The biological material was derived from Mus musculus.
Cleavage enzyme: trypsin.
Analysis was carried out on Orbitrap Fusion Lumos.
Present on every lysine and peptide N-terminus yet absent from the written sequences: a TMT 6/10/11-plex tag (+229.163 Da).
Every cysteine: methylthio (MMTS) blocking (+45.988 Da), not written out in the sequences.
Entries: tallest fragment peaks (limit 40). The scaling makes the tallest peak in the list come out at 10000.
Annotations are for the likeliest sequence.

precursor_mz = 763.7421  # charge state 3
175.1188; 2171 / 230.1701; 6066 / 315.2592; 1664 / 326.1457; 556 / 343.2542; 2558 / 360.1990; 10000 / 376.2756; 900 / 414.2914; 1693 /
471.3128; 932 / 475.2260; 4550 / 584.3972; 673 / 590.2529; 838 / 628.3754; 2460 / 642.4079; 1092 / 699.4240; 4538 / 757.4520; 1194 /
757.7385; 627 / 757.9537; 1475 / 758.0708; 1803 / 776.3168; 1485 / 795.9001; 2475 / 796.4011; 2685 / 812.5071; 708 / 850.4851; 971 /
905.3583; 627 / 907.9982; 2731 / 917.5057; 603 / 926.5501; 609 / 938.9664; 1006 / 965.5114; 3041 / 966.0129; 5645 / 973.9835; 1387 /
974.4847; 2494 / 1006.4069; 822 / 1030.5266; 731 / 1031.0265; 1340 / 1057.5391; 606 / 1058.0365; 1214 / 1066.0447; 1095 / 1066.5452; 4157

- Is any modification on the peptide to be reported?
  No, there is none to report.

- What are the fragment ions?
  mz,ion
175.1188,y1 +R
360.1990,y3 +GQ
475.2260,y4 +D
590.2529,y5 +D
776.3168,y7 +GE
905.3583,y8 +E
1006.4069,y9 +T
795.9001,y12²⁺ +INK
973.9835,y16²⁺
343.2542,b1 +L
414.2914,b2 +A
471.3128,b3 +G
584.3972,b4 +L
699.4240,b5 +D
812.5071,b6 +I
926.5501,b7 +N
642.4079,b8²⁺ +K
757.4520,b10²⁺ +TE
850.4851,b12²⁺ +GE
907.9982,b13²⁺ +D
965.5114,b14²⁺ +D
315.2592,a1
757.7385,prec-H2O³⁺
758.0708,prec-NH3³⁺
230.1701,tag ion
757.9537,b10²⁺ isotope
796.4011,y12²⁺ isotope
966.0129,b14²⁺ isotope
974.4847,y16²⁺ isotope

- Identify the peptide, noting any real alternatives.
  LAGLDINKTEGEDDGQR
Match confidence: firm, 99%

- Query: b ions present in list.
  b1, b2, b3, b4, b5, b6, b7, b8, b10, b12, b13 and b14.

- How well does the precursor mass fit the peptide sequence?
  The expected m/z is 763.7411, making the error +1.3 ppm.

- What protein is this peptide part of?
  cAMP-dependent protein kinase inhibitor alpha (Pkia, P63248), residues 42 to 58.

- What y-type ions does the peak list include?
  y1, y3, y4, y5, y7, y8, y9, y12 and y16.